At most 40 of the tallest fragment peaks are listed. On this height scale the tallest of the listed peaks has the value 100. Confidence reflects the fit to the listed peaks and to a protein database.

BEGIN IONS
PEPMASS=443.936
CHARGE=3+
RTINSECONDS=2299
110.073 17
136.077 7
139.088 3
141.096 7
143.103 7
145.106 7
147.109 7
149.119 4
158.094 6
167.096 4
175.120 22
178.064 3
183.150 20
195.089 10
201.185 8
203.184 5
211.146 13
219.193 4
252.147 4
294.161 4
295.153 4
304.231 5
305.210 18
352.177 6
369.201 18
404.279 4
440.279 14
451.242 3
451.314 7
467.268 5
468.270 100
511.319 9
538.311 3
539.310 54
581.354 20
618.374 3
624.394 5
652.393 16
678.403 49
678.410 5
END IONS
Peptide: (itraq8)-YALPLVGHR
ID confidence: very high, 99%
Molecular formula: C55[13C]7H100N17[15N]O14; Calculated mass: 1328.7872 Da; Share of listed intensity explained: 74%; Bond coverage: 6 of 8; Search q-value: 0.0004; Organism: Homo sapiens
Peak assignments: 110.073 -> imm(H) | 136.077 -> imm(Y) | 158.094 -> y1-NH3 | 175.120 -> y1 | 195.089 -> int. GH | 295.153 -> y2-NH3 | 305.210 -> intact tag | 352.177 -> y3-NH3 | 369.201 -> y3 | 440.279 -> a1 | 451.242 -> y4-NH3 | 468.270 -> b1 | 511.319 -> a2 | 539.310 -> b2 | 581.354 -> y5 | 624.394 -> a3 | 652.393 -> b3 | 678.403 -> y6

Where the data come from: Sample: Homo sapiens. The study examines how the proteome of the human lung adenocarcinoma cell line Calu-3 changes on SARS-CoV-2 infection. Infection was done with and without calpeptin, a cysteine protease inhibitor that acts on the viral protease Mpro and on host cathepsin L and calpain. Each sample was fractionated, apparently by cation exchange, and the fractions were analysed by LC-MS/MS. Experimental condition: strain: Calu-3; material: cells. The enzyme used for digestion was trypsin. The instrument in this experiment was TripleTOF 5600.